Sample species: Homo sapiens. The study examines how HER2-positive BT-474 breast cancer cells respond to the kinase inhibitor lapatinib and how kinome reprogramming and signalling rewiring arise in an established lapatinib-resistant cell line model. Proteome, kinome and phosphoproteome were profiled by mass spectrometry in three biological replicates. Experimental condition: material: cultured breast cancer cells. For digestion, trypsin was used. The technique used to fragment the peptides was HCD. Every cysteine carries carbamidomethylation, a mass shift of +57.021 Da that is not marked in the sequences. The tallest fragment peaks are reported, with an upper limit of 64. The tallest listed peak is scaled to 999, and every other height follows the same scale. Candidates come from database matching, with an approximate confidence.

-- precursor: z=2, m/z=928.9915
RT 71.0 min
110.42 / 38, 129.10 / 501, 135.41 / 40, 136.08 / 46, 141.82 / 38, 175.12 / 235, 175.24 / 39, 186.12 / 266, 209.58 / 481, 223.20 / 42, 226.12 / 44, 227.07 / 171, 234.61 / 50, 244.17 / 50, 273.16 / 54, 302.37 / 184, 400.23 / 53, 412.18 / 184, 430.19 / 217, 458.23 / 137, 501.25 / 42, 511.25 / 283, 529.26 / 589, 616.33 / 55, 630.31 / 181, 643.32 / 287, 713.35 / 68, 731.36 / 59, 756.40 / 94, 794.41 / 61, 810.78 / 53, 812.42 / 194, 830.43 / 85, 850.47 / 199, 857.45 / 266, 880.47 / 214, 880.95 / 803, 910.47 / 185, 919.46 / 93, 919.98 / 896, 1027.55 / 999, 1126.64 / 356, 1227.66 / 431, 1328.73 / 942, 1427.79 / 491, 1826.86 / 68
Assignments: y1 +R = 175.12; y4 +GPE = 458.23; y6 +GQ = 643.32; y7 +L = 756.40; y8 +T = 857.45; y10 +VA = 1027.55; y11 +V = 1126.64; y12 +T = 1227.66; y13 +T = 1328.73; y14 +V = 1427.79; y17^2+ +SGK = 850.47; b4 = 430.19; b5 +V = 529.26; b6 +T = 630.31; b7 +T = 731.36; b8 +V = 830.43; y9-H2O = 910.47; b2-H2O = 227.07; b4-H2O = 412.18; b5-H2O = 511.25; b7-H2O = 713.35; b8-H2O = 812.42; precursor-H2O^2+ = 919.98; internal-GK = 186.12; internal-SGK = 273.16
Peptide: [Acetyl]-DSGKVTTVVATLGQGPER
Confidence: confident, 99%
Calculated monoisotopic mass: 1855.9640 Da
Neutral mass: 1855.968 Da
Residues whose order the peaks leave open: S2-K4, V9-A10, G13-Q14, G15-E17